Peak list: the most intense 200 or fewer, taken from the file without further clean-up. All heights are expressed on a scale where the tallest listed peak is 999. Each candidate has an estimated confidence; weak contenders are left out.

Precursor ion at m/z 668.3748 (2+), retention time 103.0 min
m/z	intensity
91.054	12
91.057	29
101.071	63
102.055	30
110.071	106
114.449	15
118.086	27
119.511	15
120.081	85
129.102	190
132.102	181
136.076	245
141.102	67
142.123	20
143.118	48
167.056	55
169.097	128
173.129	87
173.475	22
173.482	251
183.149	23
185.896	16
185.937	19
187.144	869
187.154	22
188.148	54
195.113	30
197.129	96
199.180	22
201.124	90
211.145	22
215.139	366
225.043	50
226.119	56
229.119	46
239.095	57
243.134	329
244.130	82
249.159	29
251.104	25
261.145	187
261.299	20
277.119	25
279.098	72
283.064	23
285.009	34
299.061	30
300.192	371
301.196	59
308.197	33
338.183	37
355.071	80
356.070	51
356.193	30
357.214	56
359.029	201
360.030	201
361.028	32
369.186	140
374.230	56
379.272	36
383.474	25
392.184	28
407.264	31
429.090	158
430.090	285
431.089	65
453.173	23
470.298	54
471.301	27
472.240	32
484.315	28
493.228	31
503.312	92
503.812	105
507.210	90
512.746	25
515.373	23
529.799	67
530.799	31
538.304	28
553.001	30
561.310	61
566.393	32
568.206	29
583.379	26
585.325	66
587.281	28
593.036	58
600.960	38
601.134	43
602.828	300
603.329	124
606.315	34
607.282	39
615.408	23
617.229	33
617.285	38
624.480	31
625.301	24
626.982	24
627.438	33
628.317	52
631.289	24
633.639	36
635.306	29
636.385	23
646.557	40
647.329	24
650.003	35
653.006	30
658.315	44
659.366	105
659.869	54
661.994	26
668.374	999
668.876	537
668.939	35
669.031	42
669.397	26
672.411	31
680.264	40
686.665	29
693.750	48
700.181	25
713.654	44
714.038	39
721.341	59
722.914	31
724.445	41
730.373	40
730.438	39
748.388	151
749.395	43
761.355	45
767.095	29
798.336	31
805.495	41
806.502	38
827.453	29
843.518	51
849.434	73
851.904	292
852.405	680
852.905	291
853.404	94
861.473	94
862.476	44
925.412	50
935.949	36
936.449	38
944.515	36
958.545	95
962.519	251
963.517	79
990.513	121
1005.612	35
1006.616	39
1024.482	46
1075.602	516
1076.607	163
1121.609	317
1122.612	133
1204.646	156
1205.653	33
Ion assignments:
ion	m/z
y1 +L	132.102
y2 +E	261.145
y3 +I	374.230
y5 +KI	615.408
y6 +D	730.438
y7 +L	843.518
y8 +D	958.545
y9 +Y	1121.609
y9^2	561.310
b2 +TL	215.139
b4 +YD	493.228
b5 +L	606.315
b6 +D	721.341
b7 +K	849.434
b8 +I	962.519
b9 +I	1075.602
b9^2	538.304
b10 +E	1204.646
b10^2	602.828
y2-H2O	243.134
b2-H2O	197.129
b8-H2O	944.515
a2	187.144
precursor-H2O^2	659.366
precursor^2	668.374
internal DL-CO	201.124
internal DL	229.119
internal DK	244.130
internal YD-CO	251.104
internal YD	279.098
internal LDK	357.214
internal LYD	392.184
internal LDKI	470.298
internal DLDK	472.240
internal KIIE	484.315
internal YDLD	507.210
immonium E	102.055
immonium Y	136.076
a2 iso1	188.148
internal LDKI iso1	471.301
b10^2 iso1	603.329
precursor-H2O^2 iso1	659.869
precursor^2 iso1	668.876
b8 iso1	963.517
b9 iso1	1076.607
y9 iso1	1122.612
b10 iso1	1205.653
Sequences that fit:
* TLYDLDKIIEL - high, 99%
Modifications: none
Theoretical neutral mass: 1334.7333 Da
Mass error: +1.3 ppm
Bonds covered: 9 of 10
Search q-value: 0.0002
Precursor neutral mass: 1334.735 Da
Order not fixed by the main ion series: T1-L2

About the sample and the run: The biological source of the sample is Homo sapiens. The sample: run type: fraction series; strain: SK-N-MC expressing HLA-A*02:01; material: cells; health: Ewing sarcoma; treatment: interferon gamma; dose: 100 IU/mL; time: 24 h; extract: HLA class I peptides (bb7.2 immunoprecipitation); fraction: 1. Which protease was used? None; the peptides were measured undigested. Spectra were recorded on Orbitrap Fusion using HCD fragmentation.